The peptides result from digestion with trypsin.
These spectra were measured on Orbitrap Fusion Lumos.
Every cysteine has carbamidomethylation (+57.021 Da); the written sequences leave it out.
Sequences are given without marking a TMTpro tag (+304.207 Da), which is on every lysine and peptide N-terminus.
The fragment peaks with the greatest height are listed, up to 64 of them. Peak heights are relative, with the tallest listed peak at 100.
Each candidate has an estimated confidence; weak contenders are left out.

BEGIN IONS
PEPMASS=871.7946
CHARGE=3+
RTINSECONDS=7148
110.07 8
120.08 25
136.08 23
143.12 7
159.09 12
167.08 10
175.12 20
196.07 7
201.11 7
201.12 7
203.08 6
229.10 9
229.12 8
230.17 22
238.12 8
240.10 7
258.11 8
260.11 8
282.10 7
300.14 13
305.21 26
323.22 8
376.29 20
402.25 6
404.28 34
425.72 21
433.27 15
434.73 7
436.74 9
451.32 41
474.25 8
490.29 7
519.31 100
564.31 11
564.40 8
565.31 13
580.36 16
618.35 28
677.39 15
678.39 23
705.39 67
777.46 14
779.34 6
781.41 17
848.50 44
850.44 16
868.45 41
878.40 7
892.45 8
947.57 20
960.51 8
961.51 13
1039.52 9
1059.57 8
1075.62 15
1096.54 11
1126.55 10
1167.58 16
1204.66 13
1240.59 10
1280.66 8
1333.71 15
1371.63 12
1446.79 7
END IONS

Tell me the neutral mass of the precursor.
The calculation (m/z − 1.00728) × 3 returns 2612.362 Da.

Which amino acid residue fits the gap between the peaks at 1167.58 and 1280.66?
The difference is 113.08, which corresponds to leucine or isoleucine (L/I), residue mass 113.08.

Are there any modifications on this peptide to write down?
No modifications to list.

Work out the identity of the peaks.
175.12  y1
402.25  y4
565.31  y5
678.39  y6
777.46  y7
848.50  y8
947.57  y9
1075.62  y10
1204.66  y11
1333.71  y12
1446.79  y13
433.27  b1
490.29  b2
618.35  b3
781.41  b4
868.45  b5
1096.54  b7
1167.58  b8
1280.66  b9
850.44  b5-H2O
300.14  PMA internal
136.08  imm Y
305.21  intact tag

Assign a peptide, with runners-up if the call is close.
QGQYSPMAIEEQVAVIYAGVR
Posterior probability: 99%

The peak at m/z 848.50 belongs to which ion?
mz=848.50; ion=y8; description=the last 8 residues (AVIYAGVR), charge 1+

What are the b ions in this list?
b1, b2, b3, b4, b5, b7, b8 and b9.